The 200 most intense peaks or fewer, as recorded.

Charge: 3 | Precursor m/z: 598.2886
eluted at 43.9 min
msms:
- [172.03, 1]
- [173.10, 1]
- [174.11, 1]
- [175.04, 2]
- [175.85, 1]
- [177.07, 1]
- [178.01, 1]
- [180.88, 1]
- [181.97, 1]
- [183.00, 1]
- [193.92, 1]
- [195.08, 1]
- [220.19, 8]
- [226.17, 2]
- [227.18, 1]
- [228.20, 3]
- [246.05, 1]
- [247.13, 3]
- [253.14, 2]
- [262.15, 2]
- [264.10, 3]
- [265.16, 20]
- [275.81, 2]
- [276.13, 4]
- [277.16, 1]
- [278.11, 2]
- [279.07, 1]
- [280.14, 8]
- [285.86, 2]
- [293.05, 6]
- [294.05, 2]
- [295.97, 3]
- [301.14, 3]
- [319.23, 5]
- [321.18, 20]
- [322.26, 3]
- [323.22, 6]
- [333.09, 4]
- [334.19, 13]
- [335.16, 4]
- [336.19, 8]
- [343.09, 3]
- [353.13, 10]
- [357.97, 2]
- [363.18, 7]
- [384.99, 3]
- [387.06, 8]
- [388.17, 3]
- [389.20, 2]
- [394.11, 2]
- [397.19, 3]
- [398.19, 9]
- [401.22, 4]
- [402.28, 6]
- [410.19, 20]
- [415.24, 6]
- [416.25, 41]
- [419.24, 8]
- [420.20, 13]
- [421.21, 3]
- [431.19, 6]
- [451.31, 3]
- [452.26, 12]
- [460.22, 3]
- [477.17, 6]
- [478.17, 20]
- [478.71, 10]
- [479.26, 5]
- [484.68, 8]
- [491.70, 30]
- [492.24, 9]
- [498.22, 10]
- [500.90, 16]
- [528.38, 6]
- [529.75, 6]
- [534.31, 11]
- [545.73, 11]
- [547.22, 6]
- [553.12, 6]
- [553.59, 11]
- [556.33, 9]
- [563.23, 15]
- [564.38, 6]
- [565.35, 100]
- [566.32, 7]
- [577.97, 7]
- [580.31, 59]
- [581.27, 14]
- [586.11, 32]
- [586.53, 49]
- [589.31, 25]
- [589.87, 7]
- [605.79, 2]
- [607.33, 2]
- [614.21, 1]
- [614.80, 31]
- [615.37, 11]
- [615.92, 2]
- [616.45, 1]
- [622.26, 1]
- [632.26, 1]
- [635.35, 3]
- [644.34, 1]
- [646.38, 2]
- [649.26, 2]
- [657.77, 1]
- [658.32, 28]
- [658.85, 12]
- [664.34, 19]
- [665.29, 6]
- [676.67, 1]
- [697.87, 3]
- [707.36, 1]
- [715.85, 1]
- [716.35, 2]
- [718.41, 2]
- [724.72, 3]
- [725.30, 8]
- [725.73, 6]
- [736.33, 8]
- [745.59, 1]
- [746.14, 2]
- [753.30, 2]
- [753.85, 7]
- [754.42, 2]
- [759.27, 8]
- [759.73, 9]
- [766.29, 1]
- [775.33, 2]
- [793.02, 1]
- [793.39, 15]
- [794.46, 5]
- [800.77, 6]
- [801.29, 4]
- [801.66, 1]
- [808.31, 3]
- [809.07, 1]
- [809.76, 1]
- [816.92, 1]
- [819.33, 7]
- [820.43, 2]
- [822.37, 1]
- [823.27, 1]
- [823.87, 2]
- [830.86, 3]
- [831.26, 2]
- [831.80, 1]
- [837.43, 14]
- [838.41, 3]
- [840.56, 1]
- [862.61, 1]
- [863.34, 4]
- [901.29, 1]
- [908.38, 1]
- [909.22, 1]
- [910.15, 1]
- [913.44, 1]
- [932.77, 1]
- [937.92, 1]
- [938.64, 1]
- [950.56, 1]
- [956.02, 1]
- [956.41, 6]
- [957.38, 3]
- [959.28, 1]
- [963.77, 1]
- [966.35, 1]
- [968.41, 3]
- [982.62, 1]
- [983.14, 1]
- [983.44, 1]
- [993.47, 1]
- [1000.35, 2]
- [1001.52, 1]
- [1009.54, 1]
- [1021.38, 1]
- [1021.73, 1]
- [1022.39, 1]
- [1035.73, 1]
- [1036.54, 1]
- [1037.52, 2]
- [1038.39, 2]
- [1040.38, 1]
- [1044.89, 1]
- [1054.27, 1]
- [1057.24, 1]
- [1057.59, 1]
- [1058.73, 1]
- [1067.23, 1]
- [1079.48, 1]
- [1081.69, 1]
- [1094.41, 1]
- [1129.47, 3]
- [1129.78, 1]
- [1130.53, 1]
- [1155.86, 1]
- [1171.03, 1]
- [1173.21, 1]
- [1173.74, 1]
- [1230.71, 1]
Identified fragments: 276.13 y2 | 363.18 y3 | 397.19 y7++ | 460.22 y4-H2O | 478.17 y4 | 478.71 y8++ | 491.70 b7-H2O++ | 500.90 b7++ | 556.33 b8-H2O++ | 565.35 y5 or b8++ | 614.80 b9++ | 635.35 b4 | 658.32 b10++ | 664.34 y6 | 665.29 y6 isotope | 718.41 b5-H2O | 736.33 b5 | 759.73 b12++ | 793.39 y7 | 794.46 y7 isotope | 837.43 b6 | 838.41 b6 isotope | 956.41 y8 | 957.38 y8 isotope | 1129.47 b8
Interpretation: (tmtpro)-SGDATTYEVSDSTR 0.99
Formula: C67[13C]7H118N18[15N]2O31
Monoisotopic mass: 1791.8447 Da
Error: -0.4 ppm
Explained intensity: 31%
Bonds covered: 9 of 13
Source protein: Lipoprotein (KY5_5203c, A0A291QET4)
Neutral mass: 1791.844 Da

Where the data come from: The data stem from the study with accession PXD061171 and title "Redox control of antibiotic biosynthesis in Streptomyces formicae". Sample origin: Streptomyces formicae. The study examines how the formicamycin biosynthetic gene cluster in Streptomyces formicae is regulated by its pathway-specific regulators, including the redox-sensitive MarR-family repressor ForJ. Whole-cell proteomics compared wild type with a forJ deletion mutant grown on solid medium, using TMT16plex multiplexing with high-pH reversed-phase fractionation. Sample details: material: whole-cell biomass; medium: SFM agar; time: 5 days growth. The digestion used trypsin. MS instrument: Orbitrap Eclipse | fragmentation: CID. Fragment m/z values are accurate only to about 0.5.